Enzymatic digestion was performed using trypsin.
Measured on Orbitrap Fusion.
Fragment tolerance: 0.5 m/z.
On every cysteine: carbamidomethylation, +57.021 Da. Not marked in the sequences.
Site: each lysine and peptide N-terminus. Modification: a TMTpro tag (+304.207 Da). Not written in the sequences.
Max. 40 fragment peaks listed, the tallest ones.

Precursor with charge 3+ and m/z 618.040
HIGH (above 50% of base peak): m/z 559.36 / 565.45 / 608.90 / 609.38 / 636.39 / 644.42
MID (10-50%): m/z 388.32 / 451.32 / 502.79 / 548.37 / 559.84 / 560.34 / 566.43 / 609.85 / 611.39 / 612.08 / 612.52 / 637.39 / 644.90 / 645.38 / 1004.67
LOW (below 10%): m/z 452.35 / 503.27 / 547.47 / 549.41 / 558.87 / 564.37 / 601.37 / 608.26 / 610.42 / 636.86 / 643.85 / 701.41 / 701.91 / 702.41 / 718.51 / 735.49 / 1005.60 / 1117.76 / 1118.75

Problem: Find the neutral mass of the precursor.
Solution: From (m/z − 1.00728) × 3 we get 1851.098 Da.

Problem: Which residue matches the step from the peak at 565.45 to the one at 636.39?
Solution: gap=70.94; residue=alanine (A); residue mass=71.04

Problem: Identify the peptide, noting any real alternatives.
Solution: VLQTEELVANK
Chance of being right: 0.99

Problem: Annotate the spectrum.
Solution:
mz,ion
608.90,b8++
644.42,b9++
559.36,b7++
565.45,y2
636.39,y3
612.08,p-H2O+++
451.32,y1
502.79,b6++
548.37,y2-NH3
566.43,y2 13C
1004.67,b6
735.49,y4
1117.76,b7
1005.60,b6 13C
547.47,y2-H2O
452.35,y1 13C
1118.75,b7 13C
549.41,y2-NH3 13C
701.41,b10++

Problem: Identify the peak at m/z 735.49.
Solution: m/z 735.49 represents y4, namely the last 4 residues (VANK), charge 1+.

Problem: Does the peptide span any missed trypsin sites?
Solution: The peptide contains none.

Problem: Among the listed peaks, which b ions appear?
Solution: b6, b7, b8, b9 and b10.

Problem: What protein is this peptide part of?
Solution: Semenogelin-2 (SEMG2, Q95196), residues 195 to 205; number of other genes with the same peptide: 1.